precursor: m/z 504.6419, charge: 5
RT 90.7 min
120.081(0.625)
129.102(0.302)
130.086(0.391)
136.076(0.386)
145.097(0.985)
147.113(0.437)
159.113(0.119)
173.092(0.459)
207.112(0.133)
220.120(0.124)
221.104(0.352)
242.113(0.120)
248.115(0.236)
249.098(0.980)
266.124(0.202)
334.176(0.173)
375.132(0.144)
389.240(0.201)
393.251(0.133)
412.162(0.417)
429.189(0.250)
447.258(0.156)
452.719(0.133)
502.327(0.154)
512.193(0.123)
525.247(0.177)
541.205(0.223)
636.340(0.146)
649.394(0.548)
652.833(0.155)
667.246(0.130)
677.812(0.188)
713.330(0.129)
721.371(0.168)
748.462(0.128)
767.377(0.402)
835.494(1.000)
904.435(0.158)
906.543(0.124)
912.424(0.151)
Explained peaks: y1 +K (147.113), y3 +FV (393.251), y5 +QD (636.340), y6 +M (767.377), y7 +H (904.435), y7²⁺ (452.719), y11²⁺ (652.833), y12²⁺ +H (721.371), b2 +QH (266.124), b3 +Y (429.189), y1-H2O (129.102), y1-NH3 (130.086), b2-H2O (248.115), b2-NH3 (249.098), b3-NH3 (412.162), b4-NH3 (541.205), internal-MQD (375.132), internal-HMQD (512.193), imm F (120.081), imm Y (136.076)
Proposed peptides:
#1 QHYESGAASFHSLSLHMQDFVK (confidence 0.90)
PTMs: none; Calculated mass: 2518.1699 Da; Cleavages seen: 9 of 21; Species: Homo sapiens

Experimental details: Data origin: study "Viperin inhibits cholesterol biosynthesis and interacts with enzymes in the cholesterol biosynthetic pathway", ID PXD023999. The sample originates from Homo sapiens. The sample: strain: HEK293T; material: cells; genotype: 3x-FLAG-viperin overexpression; treatment: anti-FLAG pull-down; extract: anti-FLAG immunoprecipitation. The peptides come from proteins digested with trypsin. Acquisition: HCD on Orbitrap Fusion.